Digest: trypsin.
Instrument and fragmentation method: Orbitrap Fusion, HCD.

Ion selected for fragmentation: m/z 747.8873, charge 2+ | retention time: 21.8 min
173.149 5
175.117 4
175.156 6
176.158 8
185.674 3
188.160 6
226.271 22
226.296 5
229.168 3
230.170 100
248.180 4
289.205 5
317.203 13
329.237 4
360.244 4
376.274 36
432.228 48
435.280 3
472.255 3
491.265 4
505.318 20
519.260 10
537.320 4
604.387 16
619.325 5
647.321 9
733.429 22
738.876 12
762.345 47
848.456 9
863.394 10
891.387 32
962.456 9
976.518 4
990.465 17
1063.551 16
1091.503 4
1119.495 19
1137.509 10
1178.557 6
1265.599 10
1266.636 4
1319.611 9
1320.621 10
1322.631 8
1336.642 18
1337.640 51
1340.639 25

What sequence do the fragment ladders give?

Precursor: m/z 747.8873; charge: 2+; neutral mass: 1493.760 Da.

From a start of water plus a proton (19.018), the y ions read from the C-terminal end:
y1 376.274: +357.256 = K(+229.16)
y2 505.318: +129.044 = E
y3 604.387: +99.069 = V
y4 733.429: +129.042 = E
y5 848.456: +115.027 = D
y6 976.518: +128.062 = Q
y7 1063.551: +87.033 = S
Last y ion to MH+: 431.22 = a gap that could be D + S, after taking off the terminal +229.16

b ions read from the N-terminal end; the starting point is a proton (1.007):
b1 317.203: +316.196 = S with the terminal +229.16
b2 432.228: +115.025 = D
b3 519.260: +87.032 = S
b4 647.321: +128.061 = Q
b5 762.345: +115.024 = D
b6 891.387: +129.042 = E
b7 990.465: +99.078 = V
b8 1119.495: +129.030 = E
Taking water and the last b ion from MH+ leaves 357.26 = K(+229.16)

Record: peptide [+229.1629]-SDSQDEVEK[+229.1629], matched; mass 1493.762 Da, calculated.

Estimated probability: 99%
Labelled peaks:
230.17: whole tag
432.23: b2
762.35: b5
376.27: y1
891.39: b6
733.43: y4
505.32: y2
1119.50: b8
990.47: b7
604.39: y3
1063.55: y7
317.20: b1
738.88: precursor-H2O^2
863.39: a6
519.26: b3
962.46: a7
647.32: b4
848.46: y5
619.33: a4
289.21: a1
491.27: a3
1091.50: a8
976.52: y6